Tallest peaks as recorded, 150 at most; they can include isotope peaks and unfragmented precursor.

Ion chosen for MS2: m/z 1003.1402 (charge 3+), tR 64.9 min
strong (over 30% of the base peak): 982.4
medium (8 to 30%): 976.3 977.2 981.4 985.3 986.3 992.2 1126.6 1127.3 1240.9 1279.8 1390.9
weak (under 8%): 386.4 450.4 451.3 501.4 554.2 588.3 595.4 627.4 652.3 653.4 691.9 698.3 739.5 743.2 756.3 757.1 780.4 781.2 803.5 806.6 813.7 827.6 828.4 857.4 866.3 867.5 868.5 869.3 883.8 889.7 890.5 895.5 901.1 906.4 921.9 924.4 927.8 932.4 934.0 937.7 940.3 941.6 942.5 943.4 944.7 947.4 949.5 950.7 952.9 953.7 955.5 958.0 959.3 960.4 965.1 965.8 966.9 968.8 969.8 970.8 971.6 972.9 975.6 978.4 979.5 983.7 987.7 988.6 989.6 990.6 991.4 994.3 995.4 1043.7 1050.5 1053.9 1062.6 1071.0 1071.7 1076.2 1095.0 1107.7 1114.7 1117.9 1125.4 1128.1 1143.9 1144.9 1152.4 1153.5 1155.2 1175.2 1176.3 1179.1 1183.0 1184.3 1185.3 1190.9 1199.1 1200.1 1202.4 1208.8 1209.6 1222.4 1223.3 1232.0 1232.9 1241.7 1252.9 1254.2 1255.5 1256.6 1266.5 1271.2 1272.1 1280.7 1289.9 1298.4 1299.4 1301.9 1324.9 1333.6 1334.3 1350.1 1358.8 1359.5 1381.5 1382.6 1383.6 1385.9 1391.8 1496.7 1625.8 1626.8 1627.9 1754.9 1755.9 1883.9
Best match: NLNADIDTLREQLEEEQESKSDM[Oxidation]QR
Posterior probability: 0.99
Formula: C120H199N37O51S | Calculated mass: 3006.3836 Da | Cleavages seen: 10 of 24 | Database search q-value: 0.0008 | From protein: Paramyosin (CGI_10025110, K1R1B3) | Precursor neutral mass: 3006.399 Da
Fragment ions: 450.4 [y3] | 652.3 [y5] | 867.5 [y7] | 1382.6 [y11] | 941.6 [y15(2+)] | 1184.3 [y19(2+)] | 1240.9 [y20(2+)] | 1298.4 [y21(2+)] | 1390.9 [y23(2+)] | 970.8 [b9] | 1625.8 [b14] | 1279.8 [b22(2+)] | 979.5 [y8-NH3] | 1126.6 [y18(2+) or b10] | 451.3 [y3 iso1] | 653.4 [y5 iso1] | 868.5 [y7 iso1] | 1626.8 [b14 iso1]

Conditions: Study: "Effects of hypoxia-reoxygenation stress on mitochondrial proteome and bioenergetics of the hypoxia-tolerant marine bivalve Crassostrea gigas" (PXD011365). Origin (species): Magallana gigas. Conditions of this sample: material: gill mitochondria. Cleaved with trypsin. Fragmentation technique: CID. Fragment masses are of low resolution, good to about 0.5 m/z.